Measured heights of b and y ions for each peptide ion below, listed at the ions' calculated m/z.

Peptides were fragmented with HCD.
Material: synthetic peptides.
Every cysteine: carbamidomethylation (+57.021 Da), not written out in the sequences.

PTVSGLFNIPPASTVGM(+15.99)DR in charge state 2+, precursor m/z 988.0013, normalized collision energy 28
<peaks>
[175.119 3] [y1]
[199.108 2] [b2]
[298.176 3] [b3]
[385.208 3] [b4]
[442.230 2] [b5]
[494.203 3] [y4]
[523.750 3] [y10++]
[555.314 7] [b6]
[694.319 2] [y6]
[702.382 4] [b7]
[816.425 12] [b8]
[929.509 31] [b9]
[949.441 6] [y9]
[1026.562 1] [b10]
[1046.494 100] [y10]
[1159.578 9] [y11]
[1273.620 8] [y12]
[1420.689 7] [y13]
[1677.827 2] [y16]
</peaks>

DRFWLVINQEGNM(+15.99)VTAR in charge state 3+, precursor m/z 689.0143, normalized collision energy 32
<peaks>
[175.119 22] [y1]
[246.156 9] [y2]
[272.135 3] [b2]
[297.157 3] [y5++]
[347.204 22] [y3]
[354.179 3] [y6++]
[359.687 6] [b5++]
[409.221 4] [b6++]
[419.204 5] [b3]
[446.272 14] [y4]
[586.814 6] [b9++]
[593.308 10] [y5]
[605.283 17] [b4]
[651.336 4] [b10++]
[679.846 8] [b11++]
[707.350 9] [y6]
[718.367 67] [b5]
[764.372 53] [y7]
[817.436 100] [b6]
[893.415 27] [y8]
[910.443 2] [b15++]
[930.520 36] [b7]
[1021.473 11] [y9]
[1044.562 15] [b8]
[1135.516 15] [y10]
[1172.621 4] [b9]
[1248.600 5] [y11]
</peaks>

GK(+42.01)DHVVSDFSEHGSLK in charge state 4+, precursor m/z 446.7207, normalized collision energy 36
<peaks>
[147.113 69] [y1]
[228.134 24] [b2]
[240.614 16] [b4++]
[260.197 16] [y2]
[271.158 12] [y5++]
[290.148 6] [b5++]
[343.161 11] [b3]
[347.229 13] [y3]
[379.196 26] [y7++]
[404.250 55] [y4]
[452.730 33] [y8++]
[480.220 100] [b4]
[510.243 7] [y9++]
[541.309 52] [y5]
[553.759 31] [y10++]
[579.289 51] [b5]
[670.352 25] [y6]
[678.357 5] [b6]
[757.384 69] [y7]
[880.416 12] [b8]
[904.452 30] [y8]
[1019.479 12] [y9]
[1106.511 23] [y10]
</peaks>

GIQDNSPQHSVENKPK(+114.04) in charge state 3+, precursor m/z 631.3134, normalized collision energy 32
<peaks>
[171.113 17] [b2]
[261.156 6] [y1]
[299.171 7] [b3]
[358.208 100] [y2]
[414.198 1] [b4]
[486.303 10] [y3]
[526.778 17] [y8++]
[590.807 2] [y9++]
[600.346 13] [y4]
[639.333 44] [y10++]
[682.849 21] [y11++]
[729.389 18] [y5]
[739.871 23] [y12++]
[797.384 50] [y13++]
[828.457 13] [y6]
[861.414 29] [y14++]
[915.489 21] [y7]
[1052.548 12] [y8]
[1180.607 1] [y9]
[1277.660 5] [y10]
</peaks>

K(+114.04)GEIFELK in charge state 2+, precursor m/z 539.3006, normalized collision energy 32
<peaks>
[147.113 66] [y1]
[260.197 100] [y2]
[300.167 13] [b2]
[345.184 1] [b5++]
[389.239 22] [y3]
[409.706 1] [b6++]
[429.209 25] [b3]
[536.308 49] [y4]
[542.293 22] [b4]
[649.392 27] [y5]
[689.362 15] [b5]
[778.435 28] [y6]
[818.404 29] [b6]
[835.456 72] [y7]
[931.488 9] [b7]
</peaks>

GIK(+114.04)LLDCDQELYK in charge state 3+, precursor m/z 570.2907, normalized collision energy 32
<peaks>
[147.113 60] [y1]
[171.113 30] [b2]
[310.176 86] [y2]
[377.727 3] [b6++]
[413.251 62] [b3]
[423.260 41] [y3]
[478.213 24] [y7++]
[526.335 60] [b4]
[552.303 47] [y4]
[592.269 7] [y9++]
[639.419 30] [b5]
[680.361 61] [y5]
[754.446 15] [b6]
[769.880 62] [y11++]
[795.388 88] [y6]
[914.476 4] [b7]
[955.419 73] [y7]
[1029.503 5] [b8]
[1070.446 100] [y8]
[1157.562 3] [b9]
[1183.530 54] [y9]
[1286.604 5] [b10]
[1296.614 15] [y10]
</peaks>

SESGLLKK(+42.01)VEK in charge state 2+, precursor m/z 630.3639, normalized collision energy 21
<peaks>
[147.113 13] [y1]
[217.082 12] [b2]
[276.155 11] [y2]
[304.114 3] [b3]
[361.135 3] [b4]
[375.224 4] [y3]
[474.219 6] [b5]
[478.811 9] [y8++]
[522.327 100] [y9++]
[545.329 10] [y4]
[557.311 6] [b10++]
[586.848 5] [y10++]
[673.424 15] [y5]
[715.398 3] [b7]
[786.508 16] [y6]
[885.504 4] [b8]
[899.592 3] [y7]
[956.614 4] [y8]
[984.572 13] [b9]
[1043.646 15] [y9]
[1113.615 17] [b10]
</peaks>

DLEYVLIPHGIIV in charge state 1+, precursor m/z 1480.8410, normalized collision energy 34
<peaks>
[229.118 7] [b2]
[231.170 1] [y2]
[358.161 20] [b3]
[521.224 36] [b4]
[538.335 9] [y5]
[620.293 55] [b5]
[635.388 100] [y6]
[733.377 32] [b6]
[748.472 8] [y7]
[846.461 7] [b7]
[861.556 4] [y8]
[1123.687 1] [y10]
[1137.594 4] [b10]
[1250.678 4] [b11]
[1363.762 2] [b12]
</peaks>

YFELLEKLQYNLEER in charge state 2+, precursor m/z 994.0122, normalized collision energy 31
<peaks>
[175.119 18] [y1]
[304.162 29] [y2]
[311.139 57] [b2]
[433.204 11] [y3]
[440.182 93] [b3]
[546.288 11] [y4]
[553.266 46] [b4]
[596.820 11] [y9++]
[660.331 21] [y5]
[661.341 11] [y10++]
[666.350 14] [b5]
[717.883 11] [y11++]
[774.425 25] [y12++]
[795.392 14] [b6]
[823.394 46] [y6]
[838.946 25] [y13++]
[912.481 14] [y14++]
[923.487 4] [b7]
[951.453 71] [y7]
[1036.571 25] [b8]
[1064.537 100] [y8]
[1164.630 7] [b9]
[1192.632 68] [y9]
[1321.675 82] [y10]
[1434.759 39] [y11]
[1547.843 11] [y12]
[1676.885 11] [y13]
</peaks>

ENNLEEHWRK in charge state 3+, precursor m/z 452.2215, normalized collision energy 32
<peaks>
[147.113 78] [y1]
[244.093 7] [b2]
[303.214 47] [y2]
[313.680 74] [y4++]
[378.201 37] [y5++]
[442.722 100] [y6++]
[489.293 99] [y3]
[499.264 67] [y7++]
[556.286 37] [y8++]
[613.307 30] [y9++]
[626.352 62] [y4]
[755.395 44] [y5]
[884.437 47] [y6]
[997.521 8] [y7]
</peaks>

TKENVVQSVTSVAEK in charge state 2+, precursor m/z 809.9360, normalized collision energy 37
<peaks>
[147.113 81] [y1]
[230.150 100] [b2]
[276.155 46] [y2]
[347.193 99] [y3]
[359.193 89] [b3]
[443.735 11] [b8++]
[446.261 43] [y4]
[473.235 29] [b4]
[533.293 71] [y5]
[572.304 45] [b5]
[634.341 91] [y6]
[671.372 35] [b6]
[733.409 31] [y7]
[759.412 21] [y14++]
[799.431 19] [b7]
[820.441 62] [y8]
[886.463 15] [b8]
[948.500 59] [y9]
[985.531 21] [b9]
[1047.568 87] [y10]
[1146.636 19] [y11]
[1260.679 15] [y12]
[1389.722 33] [y13]
</peaks>